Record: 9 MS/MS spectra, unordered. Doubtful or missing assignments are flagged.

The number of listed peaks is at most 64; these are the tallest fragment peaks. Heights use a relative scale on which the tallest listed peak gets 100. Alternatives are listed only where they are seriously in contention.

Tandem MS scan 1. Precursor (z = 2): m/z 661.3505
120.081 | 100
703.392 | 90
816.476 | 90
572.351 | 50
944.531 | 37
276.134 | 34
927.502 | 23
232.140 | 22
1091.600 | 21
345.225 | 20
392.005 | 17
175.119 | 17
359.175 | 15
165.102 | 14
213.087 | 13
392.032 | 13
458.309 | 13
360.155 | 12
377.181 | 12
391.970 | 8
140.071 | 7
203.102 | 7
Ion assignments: {"175.119": "y1", "232.140": "y2", "345.225": "y3", "458.309": "y4", "572.351": "y5", "703.392": "y6", "816.476": "y7", "944.531": "y8", "1091.600": "y9", "927.502": "y8-NH3", "213.087": "b2-H2O", "360.155": "b3-H2O", "203.102": "a2", "276.134": "internal FQ", "359.175": "internal LMN", "377.181": "internal TFQ", "120.081": "immonium F"}
Sequence: ETFQLMNLLGR [confident, 99%]
Mass error: +0.3 ppm; Intensity explained: 91%; Protein: RCG31965 (Mup5, A6KDY3); Cleavage: one end was not made by the enzyme

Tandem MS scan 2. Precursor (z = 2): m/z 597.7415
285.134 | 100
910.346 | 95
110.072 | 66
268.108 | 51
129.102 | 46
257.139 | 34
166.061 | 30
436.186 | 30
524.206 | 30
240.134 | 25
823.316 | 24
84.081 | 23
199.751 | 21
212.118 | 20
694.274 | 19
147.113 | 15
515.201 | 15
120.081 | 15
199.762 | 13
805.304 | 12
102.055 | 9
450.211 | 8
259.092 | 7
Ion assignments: {"147.113": "y1", "436.186": "y3", "694.274": "y5", "823.316": "y6", "910.346": "y7", "524.206": "y8++", "285.134": "b2", "129.102": "y1-H2O", "805.304": "y6-H2O", "515.201": "y8-H2O++", "257.139": "a2", "259.092": "internal Q(+0.98)E", "84.081": "immonium K-NH3", "102.055": "immonium E", "110.072": "immonium H", "120.081": "immonium F"}
Sequence: FHSQ(+0.98)EEC(+57.02)EK [confident, 98%]
Mass error: +2.1 ppm; Intensity explained: 76%; Protein: Collagen alpha-3(VI) chain (Col6a3, A0A8I6AHL9)

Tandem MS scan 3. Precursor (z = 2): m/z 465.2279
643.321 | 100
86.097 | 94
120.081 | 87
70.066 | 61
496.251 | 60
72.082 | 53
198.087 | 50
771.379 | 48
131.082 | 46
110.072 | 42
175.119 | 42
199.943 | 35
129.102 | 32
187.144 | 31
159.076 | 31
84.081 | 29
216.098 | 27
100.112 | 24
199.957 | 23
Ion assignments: {"175.119": "y1", "496.251": "y4", "643.321": "y5", "771.379": "y7", "159.076": "b2", "216.098": "b3", "198.087": "b3-H2O", "131.082": "a2", "120.081": "immonium F"}
Sequence: ASGAFSSFR [confident, 99%]
Mass error: +1.0 ppm; Intensity explained: 54%; Protein: Galectin-3-binding protein (Lgals3bp, O70513); Cleavage: one end was not made by the enzyme

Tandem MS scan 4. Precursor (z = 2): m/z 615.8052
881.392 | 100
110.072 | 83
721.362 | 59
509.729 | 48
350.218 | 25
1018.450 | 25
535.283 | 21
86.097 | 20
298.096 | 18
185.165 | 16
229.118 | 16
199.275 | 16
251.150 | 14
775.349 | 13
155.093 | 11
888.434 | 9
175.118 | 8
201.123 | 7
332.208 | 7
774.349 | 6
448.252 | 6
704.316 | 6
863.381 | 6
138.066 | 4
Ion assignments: {"175.118": "y1", "448.252": "y4", "535.283": "y5", "721.362": "y6", "881.392": "y7", "1018.450": "y8", "509.729": "y8++", "350.218": "b3", "863.381": "y7-H2O", "332.208": "b3-H2O", "185.165": "a2", "251.150": "internal LH", "298.096": "internal HC(+57.02)", "86.097": "immonium L/I", "110.072": "immonium H"}
Sequence: VLHC(+57.02)WSVSSR [confident, 99%]
Mass error: -1.4 ppm; Intensity explained: 84%; Protein: Resistin (Retn, F7EKN8); Cleavage: one end was not made by the enzyme

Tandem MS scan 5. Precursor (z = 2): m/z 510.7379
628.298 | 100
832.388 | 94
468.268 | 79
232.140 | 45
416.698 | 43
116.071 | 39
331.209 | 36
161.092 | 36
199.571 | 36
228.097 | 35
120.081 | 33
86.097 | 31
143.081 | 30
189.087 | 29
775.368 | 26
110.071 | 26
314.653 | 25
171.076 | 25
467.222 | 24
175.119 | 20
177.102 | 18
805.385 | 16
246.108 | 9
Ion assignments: {"175.119": "y1", "232.140": "y2", "331.209": "y3", "468.268": "y4", "628.298": "y5", "314.653": "y5++", "775.368": "y6", "832.388": "y7", "416.698": "y7++", "467.222": "y8++", "189.087": "b2", "246.108": "b3", "171.076": "b2-H2O", "228.097": "b3-H2O", "161.092": "a2", "110.071": "immonium H", "120.081": "immonium F"}
Sequence: STGFC(+57.02)HVGR [confident, 99%]
Mass error: +0.5 ppm; Intensity explained: 80%; Cleavage: one end was not made by the enzyme

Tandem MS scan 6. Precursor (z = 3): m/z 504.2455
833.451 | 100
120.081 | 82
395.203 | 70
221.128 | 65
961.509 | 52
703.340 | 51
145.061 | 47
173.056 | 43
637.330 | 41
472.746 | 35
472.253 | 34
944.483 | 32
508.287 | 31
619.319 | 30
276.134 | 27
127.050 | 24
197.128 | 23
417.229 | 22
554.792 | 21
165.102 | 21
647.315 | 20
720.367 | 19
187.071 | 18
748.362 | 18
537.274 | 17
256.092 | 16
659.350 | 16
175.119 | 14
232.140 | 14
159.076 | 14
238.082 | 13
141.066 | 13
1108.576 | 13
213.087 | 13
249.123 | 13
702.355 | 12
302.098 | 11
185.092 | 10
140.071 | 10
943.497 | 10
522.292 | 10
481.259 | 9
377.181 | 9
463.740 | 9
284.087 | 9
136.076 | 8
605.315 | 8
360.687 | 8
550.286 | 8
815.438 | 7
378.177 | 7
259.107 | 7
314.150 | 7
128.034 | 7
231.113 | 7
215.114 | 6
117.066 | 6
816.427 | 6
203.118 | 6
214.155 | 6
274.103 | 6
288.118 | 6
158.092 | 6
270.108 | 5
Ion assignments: {"175.119": "y1", "232.140": "y2", "720.367": "y6", "360.687": "y6++", "833.451": "y7", "417.229": "y7++", "961.509": "y8", "481.259": "y8++", "1108.576": "y9", "554.792": "y9++", "605.315": "y10++", "173.056": "b2", "302.098": "b3", "158.092": "y1-NH3", "215.114": "y2-NH3", "703.340": "y6-NH3", "816.427": "y7-NH3", "944.483": "y8-NH3", "472.746": "y8-NH3++", "284.087": "b3-H2O", "145.061": "a2", "274.103": "a3", "159.076": "internal GE-CO", "187.071": "internal GE", "221.128": "internal TF-CO", "231.113": "internal TF-H2O", "249.123": "internal TF", "270.108": "internal GET-H2O", "276.134": "internal FQ", "288.118": "internal GET", "377.181": "internal TFQ", "120.081": "immonium F"}
Sequence: DGETFQLM(+15.99)N(+0.98)LLGR [fairly confident, 95%]
Mass error: +0.9 ppm; Intensity explained: 59%; Protein: RCG31965 (Mup5, A6KDY3)

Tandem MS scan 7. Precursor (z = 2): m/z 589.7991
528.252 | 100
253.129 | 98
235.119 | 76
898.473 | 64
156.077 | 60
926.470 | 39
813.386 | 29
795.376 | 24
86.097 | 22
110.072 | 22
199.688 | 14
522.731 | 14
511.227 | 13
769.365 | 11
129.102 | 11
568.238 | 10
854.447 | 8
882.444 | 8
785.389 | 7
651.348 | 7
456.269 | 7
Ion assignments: {"156.077": "y1", "253.129": "y2", "651.348": "y6", "528.252": "b4", "813.386": "b7", "926.470": "b8", "235.119": "y2-H2O", "511.227": "b4-NH3", "795.376": "b7-H2O", "785.389": "a7", "898.473": "a8", "86.097": "immonium L/I", "110.072": "immonium H"}
Sequence: RQQDPSTLPH [fairly confident, 90%]
Mass error: -0.3 ppm; Intensity explained: 87%; Cleavage: one end was not made by the enzyme

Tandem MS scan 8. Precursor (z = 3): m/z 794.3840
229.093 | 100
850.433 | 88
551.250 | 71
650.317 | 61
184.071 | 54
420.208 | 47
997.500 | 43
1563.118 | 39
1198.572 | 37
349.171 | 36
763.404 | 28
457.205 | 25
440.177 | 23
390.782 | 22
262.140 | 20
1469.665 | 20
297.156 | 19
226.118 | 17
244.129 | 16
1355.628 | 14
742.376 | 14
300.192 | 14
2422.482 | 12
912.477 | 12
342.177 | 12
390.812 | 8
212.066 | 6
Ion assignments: {"262.140": "y2", "349.171": "y3", "420.208": "y4", "551.250": "y5", "650.317": "y6", "763.404": "y7", "850.433": "y8", "997.500": "y9", "1355.628": "y12", "1469.665": "y13", "229.093": "b2", "342.177": "b3", "457.205": "b4", "912.477": "b8", "1198.572": "b11", "244.129": "y2-H2O", "212.066": "b2-NH3", "440.177": "b4-NH3", "300.192": "internal SIV"}
Sequence: (+57.02)-GNLDVDKLNGDWFSIVMASDK [tentative, 50%]

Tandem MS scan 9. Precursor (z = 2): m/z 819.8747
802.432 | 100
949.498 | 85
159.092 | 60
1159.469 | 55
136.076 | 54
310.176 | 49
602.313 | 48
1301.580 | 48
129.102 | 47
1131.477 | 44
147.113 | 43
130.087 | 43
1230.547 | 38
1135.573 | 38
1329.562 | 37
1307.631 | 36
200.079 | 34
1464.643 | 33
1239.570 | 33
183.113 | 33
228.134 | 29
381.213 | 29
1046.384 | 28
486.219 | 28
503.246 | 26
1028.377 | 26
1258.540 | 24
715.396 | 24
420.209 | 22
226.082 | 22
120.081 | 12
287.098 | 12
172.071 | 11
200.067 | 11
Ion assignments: {"147.113": "y1", "310.176": "y2", "381.213": "y3", "172.071": "b2", "1046.384": "b8", "1159.469": "b9", "1258.540": "b10", "1329.562": "b11", "129.102": "y1-H2O", "130.087": "y1-NH3", "1028.377": "b8-H2O", "1301.580": "a11", "136.076": "immonium Y"}
Sequence: NGEC(+57.02)REVYLVAYK plus a potassium ion in place of a proton (+37.956 Da), site not determined [fairly confident, 90%]
Protein: RCG31930 (Mup4, A0A8I6A4R9)

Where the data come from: The sample was obtained from Rattus norvegicus. Proteins were digested with trypsin.